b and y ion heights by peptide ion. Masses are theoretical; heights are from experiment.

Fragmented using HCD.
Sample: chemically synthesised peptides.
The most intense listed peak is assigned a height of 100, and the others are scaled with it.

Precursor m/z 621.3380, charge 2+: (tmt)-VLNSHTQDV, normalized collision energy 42
118.086; 7 = y(1)
233.113; 3 = y(2)
329.239; 34 = b(1)
361.172; 2 = y(3)
390.732; 20 = b(5)²⁺
441.256; 26 = b(6)²⁺
442.323; 30 = b(2)
505.285; 3 = b(7)²⁺
556.366; 64 = b(3)
562.799; 7 = b(8)²⁺
599.278; 2 = y(5)
643.398; 100 = b(4)
780.457; 9 = b(5)

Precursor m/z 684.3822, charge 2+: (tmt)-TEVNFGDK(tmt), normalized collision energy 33
331.218; 15 = b(1)
376.276; 82 = y(1)
460.260; 50 = b(2)
491.303; 8 = y(2)
548.324; 19 = y(3)
559.329; 29 = b(3)
673.372; 12 = b(4)
695.393; 100 = y(4)
809.435; 6 = y(5)
820.440; 4 = b(5)
908.504; 4 = y(6)
992.489; 10 = b(7)
1037.547; 3 = y(7)

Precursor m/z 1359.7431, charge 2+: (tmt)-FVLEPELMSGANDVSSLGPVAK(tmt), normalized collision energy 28
376.276; 23 = y(1)
377.239; 8 = b(1)
447.313; 15 = y(2)
476.307; 19 = b(2)
589.391; 23 = b(3)
643.434; 18 = y(4)
700.456; 41 = y(5)
718.434; 100 = b(4)
813.540; 8 = y(6)
815.486; 2 = b(5)
900.572; 9 = y(7)
944.529; 8 = b(6)
987.604; 13 = y(8)
1001.030; 8 = y(18)²⁺
1057.613; 10 = b(7)
1086.672; 13 = y(9)
1171.627; 1 = y(21)²⁺
1188.654; 12 = b(8)
1201.699; 3 = y(10)
1275.686; 6 = b(9)
1315.742; 5 = y(11)
1332.707; 2 = b(10)
1386.779; 3 = y(12)
1403.744; 4 = b(11)
1443.800; 6 = y(13)
1517.787; 1 = b(12)
1530.833; 7 = y(14)
1632.814; 5 = b(13)
1661.873; 3 = y(15)
1731.882; 2 = b(14)
1774.957; 2 = y(16)
1818.915; 1 = b(15)